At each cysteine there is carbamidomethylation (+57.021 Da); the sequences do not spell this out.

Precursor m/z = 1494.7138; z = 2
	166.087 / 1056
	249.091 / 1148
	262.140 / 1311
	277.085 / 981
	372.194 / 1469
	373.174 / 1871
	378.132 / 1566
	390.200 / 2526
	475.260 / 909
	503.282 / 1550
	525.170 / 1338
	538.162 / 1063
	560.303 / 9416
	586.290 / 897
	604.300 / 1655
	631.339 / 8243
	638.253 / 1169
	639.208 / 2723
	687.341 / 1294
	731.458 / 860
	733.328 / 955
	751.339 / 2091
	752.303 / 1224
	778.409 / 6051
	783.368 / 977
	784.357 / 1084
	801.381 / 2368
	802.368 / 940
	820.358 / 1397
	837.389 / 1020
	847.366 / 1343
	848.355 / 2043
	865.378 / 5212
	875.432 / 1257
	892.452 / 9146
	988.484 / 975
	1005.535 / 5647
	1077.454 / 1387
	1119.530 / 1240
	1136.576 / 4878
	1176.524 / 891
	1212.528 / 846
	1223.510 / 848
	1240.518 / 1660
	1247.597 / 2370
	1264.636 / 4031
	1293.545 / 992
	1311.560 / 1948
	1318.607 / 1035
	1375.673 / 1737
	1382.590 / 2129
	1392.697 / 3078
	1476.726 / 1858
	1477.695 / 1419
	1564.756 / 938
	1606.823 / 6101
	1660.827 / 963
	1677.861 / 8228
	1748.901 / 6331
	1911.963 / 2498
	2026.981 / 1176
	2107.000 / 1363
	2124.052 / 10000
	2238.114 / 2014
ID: LLTM(+15.99)EM(+15.99)NPDYAAITQQMLNFAGLQDK, probability 99%
Modifications: oxidation on M4 and oxidation on M6
Chemical formula: C129H206N32O43S3
Precursor error: +1.7 ppm
Bond coverage: 20 of 25
Source protein: Catechol O-methyltransferase (Comt, P22734)
Neutral mass: 2987.413 Da
Peak labels:
y2: 262.140
y3: 390.200
y4: 503.282
y5: 560.303
y6: 631.339
y7: 778.409
y8: 892.452
y9: 1005.535
y10: 1136.576
y11: 1264.636
y12: 1392.697
y14: 1606.823
y15: 1677.861
y16: 1748.901
y17: 1911.963
y18: 2026.981
y19: 2124.052
b4: 475.260
b5: 604.300
b6: 751.339
b7: 865.378
b9: 1077.454
b10: 1240.518
b11: 1311.560
b12: 1382.590
y3-NH3: 373.174
y8-NH3: 875.432
y11-NH3: 1247.597
y12-NH3: 1375.673
y13-NH3: 1476.726
y15-NH3: 1660.827
y19-NH3: 2107.000
b5-H2O: 586.290
b6-CH4SO: 687.341
b6-H2O: 733.328
b7-CH4SO: 801.381
b7-H2O: 847.366
b7-NH3: 848.355
b10-CH4SO: 1176.524
b10-NH3: 1223.510
b11-H2O: 1293.545
a7: 837.389
a10: 1212.528
internal TM(+15.99): 249.091
internal M(+15.99)E: 277.085
internal TM(+15.99)E: 378.132
internal TM(+15.99)EM(+15.99): 525.170
internal M(+15.99)EM(+15.99)N: 538.162

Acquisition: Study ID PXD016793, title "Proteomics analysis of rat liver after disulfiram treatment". Sample origin: Rattus norvegicus. Sample details: strain: Sprague-Dawley; material: liver; treatment: disulfiram; dose: 100 mg/kg body weight; medium: standard diet; time: 12 weeks. Peptides were generated by digestion with trypsin. Mass spectrometer: Q Exactive. Fragmentation method: HCD.